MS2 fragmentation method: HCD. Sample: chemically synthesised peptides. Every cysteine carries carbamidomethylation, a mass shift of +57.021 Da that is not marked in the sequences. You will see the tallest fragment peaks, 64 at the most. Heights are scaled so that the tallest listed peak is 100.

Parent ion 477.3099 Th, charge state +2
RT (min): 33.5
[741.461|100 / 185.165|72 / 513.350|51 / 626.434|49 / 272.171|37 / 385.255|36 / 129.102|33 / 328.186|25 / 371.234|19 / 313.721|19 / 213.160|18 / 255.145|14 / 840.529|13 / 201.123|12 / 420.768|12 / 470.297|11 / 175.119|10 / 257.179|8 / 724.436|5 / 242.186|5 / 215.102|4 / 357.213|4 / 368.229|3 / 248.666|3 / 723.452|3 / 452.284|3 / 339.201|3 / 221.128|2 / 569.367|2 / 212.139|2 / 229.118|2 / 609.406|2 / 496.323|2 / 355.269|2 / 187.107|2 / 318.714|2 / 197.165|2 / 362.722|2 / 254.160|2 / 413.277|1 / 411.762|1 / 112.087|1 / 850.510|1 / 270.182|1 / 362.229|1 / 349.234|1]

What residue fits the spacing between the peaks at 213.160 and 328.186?
The match is aspartate (D): gap 115.026, residue mass 115.027.

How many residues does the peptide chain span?
8 residues long.

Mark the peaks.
{"imm R-NH3": 112.087, "y1": 175.119, "a2": 185.165, "int VD-CO": 187.107, "int DL-CO": 201.123, "b2": 213.160, "int VD": 215.102, "int DL": 229.118, "int LK": 242.186, "y4-NH3²⁺": 248.666, "y2-H2O": 254.160, "y2-NH3": 255.145, "y4²⁺": 257.179, "y2": 272.171, "y5²⁺": 313.721, "b3": 328.186, "int LKI": 355.269, "int DLK": 357.213, "y6-H2O²⁺": 362.229, "y6-NH3²⁺": 362.722, "y3-NH3": 368.229, "y6²⁺": 371.234, "y3": 385.255, "y7-H2O²⁺": 411.762, "y7²⁺": 420.768, "int DLKI": 470.297, "y4-NH3": 496.323, "y4": 513.350, "b5": 569.367, "y5-NH3": 609.406, "y5": 626.434, "y6-H2O": 723.452, "y6-NH3": 724.436, "y6": 741.461, "y7": 840.529}

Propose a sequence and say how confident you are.
1. LVDLKIPR: firm

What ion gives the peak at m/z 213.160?
The peak at m/z 213.160 is b2: the first 2 residues (LV), charge 1+.

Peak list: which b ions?
b2, b3 and b5.

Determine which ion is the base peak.
m/z 741.461 represents y6, namely the last 6 residues (DLKIPR), charge 1+.

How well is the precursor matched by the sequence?
m/z calculated: 477.3108. Resulting error: -1.8 ppm.